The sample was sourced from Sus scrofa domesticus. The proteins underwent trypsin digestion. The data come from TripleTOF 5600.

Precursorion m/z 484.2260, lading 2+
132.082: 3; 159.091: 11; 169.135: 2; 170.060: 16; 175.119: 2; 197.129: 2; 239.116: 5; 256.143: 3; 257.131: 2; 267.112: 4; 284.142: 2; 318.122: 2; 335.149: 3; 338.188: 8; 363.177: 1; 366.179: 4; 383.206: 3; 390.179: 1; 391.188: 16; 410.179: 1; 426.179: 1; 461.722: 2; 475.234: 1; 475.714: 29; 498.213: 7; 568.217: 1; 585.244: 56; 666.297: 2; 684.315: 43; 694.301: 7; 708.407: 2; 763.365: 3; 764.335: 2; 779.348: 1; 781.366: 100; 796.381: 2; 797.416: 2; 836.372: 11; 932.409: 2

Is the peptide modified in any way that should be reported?
Yes (carbamidomethylation on C6).

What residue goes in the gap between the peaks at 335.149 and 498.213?
The residue mass of tyrosine (Y) is 163.063, which matches the gap of 163.064.

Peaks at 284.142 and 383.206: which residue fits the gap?
The observed gap, 99.064, agrees with the residue mass of valine (V), 99.068.

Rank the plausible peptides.
WPVSYC[Carbamidomethyl]R
Conf.: 99%

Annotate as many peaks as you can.
781.366 y6, 585.244 y4, 684.315 y5, 475.714 parent-NH3^2, 391.188 y6^2, 159.091 imm. W, 498.213 y3, 256.143 a2, 383.206 b3, 763.365 y6-H2O, 335.149 y2, 318.122 y2-NH3, 284.142 b2, 169.135 internal-PV-CO, 175.119 y1, 666.297 y5-H2O, 764.335 y6-NH3, 197.129 internal-PV, 568.217 y4-NH3

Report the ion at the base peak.
What appears at m/z 781.366 is y6, namely the last 6 residues (PVSYCR), charge 1+.

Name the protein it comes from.
Uncharacterized protein (A0A4X1SZS1), residues 231 to 237; it is shared, with other genes numbering 12.

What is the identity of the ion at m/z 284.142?
What appears at m/z 284.142 is b2, namely the first 2 residues (WP), charge 1+.